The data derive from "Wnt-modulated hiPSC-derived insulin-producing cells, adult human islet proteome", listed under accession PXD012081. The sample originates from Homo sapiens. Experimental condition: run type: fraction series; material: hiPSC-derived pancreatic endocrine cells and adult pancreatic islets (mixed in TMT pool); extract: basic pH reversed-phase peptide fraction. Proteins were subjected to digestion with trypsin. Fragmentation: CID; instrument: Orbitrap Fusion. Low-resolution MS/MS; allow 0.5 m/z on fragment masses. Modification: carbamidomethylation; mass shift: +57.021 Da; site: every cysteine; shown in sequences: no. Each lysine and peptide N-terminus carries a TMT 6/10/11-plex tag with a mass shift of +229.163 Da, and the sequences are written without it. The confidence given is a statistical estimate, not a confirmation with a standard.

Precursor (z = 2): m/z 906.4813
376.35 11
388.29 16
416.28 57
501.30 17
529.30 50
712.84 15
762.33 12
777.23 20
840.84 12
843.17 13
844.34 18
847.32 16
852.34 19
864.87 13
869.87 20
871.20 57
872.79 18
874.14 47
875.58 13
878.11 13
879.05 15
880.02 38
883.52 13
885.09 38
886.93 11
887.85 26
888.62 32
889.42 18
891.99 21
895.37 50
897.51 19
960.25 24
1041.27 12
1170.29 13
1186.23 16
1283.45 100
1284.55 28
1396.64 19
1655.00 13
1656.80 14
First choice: GELPPELVQQMEGR (fairly confident)
Molecular formula: C75[13C]4H131N20[15N]O25S; Precursor error: +1.7 ppm; Explained intensity: 37%; Protein match: Calcineurin-binding protein cabin-1 (CABIN1, Q9Y6J0); Residues: 1166-1179; Taxon: Homo sapiens; Neutral mass: 1810.948 Da; Order taken from the database: G1-E2, P4-E6, V8-R14
Matched peaks:
- 847.32: y7+
- 960.25: y8+ +L
- 1283.45: y11+ +PPE
- 1396.64: y12+ +L
- 416.28: b2+ +GE
- 529.30: b3+ +L
- 852.34: b6+ +PPE
- 388.29: a2+
- 501.30: a3+
- 897.51: precursor-H2O++
- 1284.55: y11+ iso1